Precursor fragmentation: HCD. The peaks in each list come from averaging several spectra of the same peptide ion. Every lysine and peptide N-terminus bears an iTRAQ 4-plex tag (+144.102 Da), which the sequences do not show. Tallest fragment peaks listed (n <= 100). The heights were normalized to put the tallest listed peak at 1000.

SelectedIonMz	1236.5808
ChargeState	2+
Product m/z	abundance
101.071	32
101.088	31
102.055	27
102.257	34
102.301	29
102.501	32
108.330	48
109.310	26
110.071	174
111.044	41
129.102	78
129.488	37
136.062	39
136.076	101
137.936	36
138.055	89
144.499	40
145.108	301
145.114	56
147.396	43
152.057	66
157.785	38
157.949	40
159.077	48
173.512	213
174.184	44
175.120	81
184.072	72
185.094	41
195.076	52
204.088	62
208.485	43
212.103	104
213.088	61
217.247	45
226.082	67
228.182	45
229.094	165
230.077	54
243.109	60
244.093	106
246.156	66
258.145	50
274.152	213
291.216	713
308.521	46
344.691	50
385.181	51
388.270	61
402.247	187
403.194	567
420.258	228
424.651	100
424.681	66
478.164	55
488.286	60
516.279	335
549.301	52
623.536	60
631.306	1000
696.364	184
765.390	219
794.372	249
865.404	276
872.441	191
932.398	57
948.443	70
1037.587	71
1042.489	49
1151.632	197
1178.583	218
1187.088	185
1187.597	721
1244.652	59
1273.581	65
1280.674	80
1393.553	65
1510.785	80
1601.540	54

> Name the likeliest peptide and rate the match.
EEIDYATQENKS[+79.9663]FEEK
Certainty: confident, 99%
Other candidates: nothing close

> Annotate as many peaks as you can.
101.071 is immonium Q | 102.055 is immonium E | 136.076 is immonium Y | 145.108 is tag ion | 226.082 is internal-EN-H2O | 244.093 is internal-EN | 246.156 is a1 | 274.152 is b1 | 291.216 is y1 | 385.181 is b2-H2O | 402.247 is y2-H2O | 403.194 is b2 | 420.258 is y2 | 488.286 is a3 | 516.279 is b3 | 549.301 is y3 | 631.306 is b4 | 696.364 is y4 | 765.390 is y5-H3PO4 | 794.372 is b5 | 865.404 is b6 | 872.441 is y12-H3PO4²⁺ | 948.443 is b7-H2O | 1037.587 is y6-H3PO4 | 1042.489 is b15-H3PO4²⁺ | 1151.632 is y7-H3PO4 | 1187.597 is p-H3PO4²⁺ | 1280.674 is y8-H3PO4

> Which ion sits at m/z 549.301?
Ion: y3. m/z: 549.301. Corresponds to the last 3 residues (EEK), charge 1+.

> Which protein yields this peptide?
Glideosome-associated protein 45 (GAP45, Q8I5I8), residues 78 to 93.

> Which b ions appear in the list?
b1, b2, b3, b4, b5 and b6.